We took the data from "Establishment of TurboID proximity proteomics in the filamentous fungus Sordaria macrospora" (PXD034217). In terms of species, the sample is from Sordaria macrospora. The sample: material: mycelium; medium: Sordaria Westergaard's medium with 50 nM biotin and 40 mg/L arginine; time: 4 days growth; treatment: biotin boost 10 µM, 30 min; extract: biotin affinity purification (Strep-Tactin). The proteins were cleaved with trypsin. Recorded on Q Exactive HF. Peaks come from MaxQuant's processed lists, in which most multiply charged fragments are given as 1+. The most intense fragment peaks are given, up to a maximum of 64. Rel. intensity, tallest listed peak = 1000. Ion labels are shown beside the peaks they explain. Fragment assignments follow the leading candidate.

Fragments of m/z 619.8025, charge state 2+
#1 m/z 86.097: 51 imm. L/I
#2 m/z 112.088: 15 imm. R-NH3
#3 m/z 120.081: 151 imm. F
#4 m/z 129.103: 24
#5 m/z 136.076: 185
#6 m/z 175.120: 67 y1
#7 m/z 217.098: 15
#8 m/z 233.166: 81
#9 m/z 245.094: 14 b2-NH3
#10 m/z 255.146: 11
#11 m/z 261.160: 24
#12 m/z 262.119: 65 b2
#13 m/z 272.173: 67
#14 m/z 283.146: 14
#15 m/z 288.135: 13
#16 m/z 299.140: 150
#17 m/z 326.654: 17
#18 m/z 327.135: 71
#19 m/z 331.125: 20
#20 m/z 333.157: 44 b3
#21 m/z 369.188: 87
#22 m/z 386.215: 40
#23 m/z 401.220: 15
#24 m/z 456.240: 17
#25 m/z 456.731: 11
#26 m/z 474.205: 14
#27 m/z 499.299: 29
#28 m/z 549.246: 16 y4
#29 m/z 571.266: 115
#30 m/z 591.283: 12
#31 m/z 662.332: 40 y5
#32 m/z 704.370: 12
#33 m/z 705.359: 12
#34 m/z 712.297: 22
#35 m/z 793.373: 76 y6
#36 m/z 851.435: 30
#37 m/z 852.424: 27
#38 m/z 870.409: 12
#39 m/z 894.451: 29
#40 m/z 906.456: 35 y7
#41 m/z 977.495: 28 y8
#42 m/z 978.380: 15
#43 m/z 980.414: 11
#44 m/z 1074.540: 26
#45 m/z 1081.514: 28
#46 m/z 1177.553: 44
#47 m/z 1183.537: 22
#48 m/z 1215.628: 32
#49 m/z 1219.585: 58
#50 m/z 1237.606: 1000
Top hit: FNALMLENMR
Confidence in the match: firm
Mods: none; Chemical formula: C53H87N15O15S2; Calculated monoisotopic mass: 1237.5947 Da; Error: -3.5 ppm; Share of listed intensity explained: 20%; Bond coverage: 6 of 9; Taxon: Sordaria macrospora; Observed mass: 1237.590 Da